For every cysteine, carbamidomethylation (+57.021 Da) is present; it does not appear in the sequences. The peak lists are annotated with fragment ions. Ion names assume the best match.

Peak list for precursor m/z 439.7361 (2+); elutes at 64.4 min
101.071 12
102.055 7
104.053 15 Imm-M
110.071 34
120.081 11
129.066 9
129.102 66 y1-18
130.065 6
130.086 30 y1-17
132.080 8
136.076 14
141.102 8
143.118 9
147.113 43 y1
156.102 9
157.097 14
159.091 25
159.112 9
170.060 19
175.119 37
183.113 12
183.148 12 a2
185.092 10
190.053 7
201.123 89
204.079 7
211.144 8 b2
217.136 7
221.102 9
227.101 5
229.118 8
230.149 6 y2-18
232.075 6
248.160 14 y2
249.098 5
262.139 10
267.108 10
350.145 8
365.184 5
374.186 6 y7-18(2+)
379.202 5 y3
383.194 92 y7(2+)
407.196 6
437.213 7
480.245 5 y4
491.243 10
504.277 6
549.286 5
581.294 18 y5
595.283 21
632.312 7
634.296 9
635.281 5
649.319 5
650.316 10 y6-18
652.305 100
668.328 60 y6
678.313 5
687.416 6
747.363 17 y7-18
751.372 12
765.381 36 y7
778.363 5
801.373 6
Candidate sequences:
- LPSTTMTK (prob. 0.99)
PTMs: none
Monoisotopic mass: 877.4579 Da
Precursor mass error: -0.3 ppm
Explained intensity: 41%
Species: Homo sapiens
Precursor neutral mass: 877.458 Da
Order not shown by the fragments: none

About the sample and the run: The sample analysed here came from Homo sapiens. Sample details: material: ejaculated spermatozoa. Digestion protease: trypsin. Method used for fragmentation: HCD.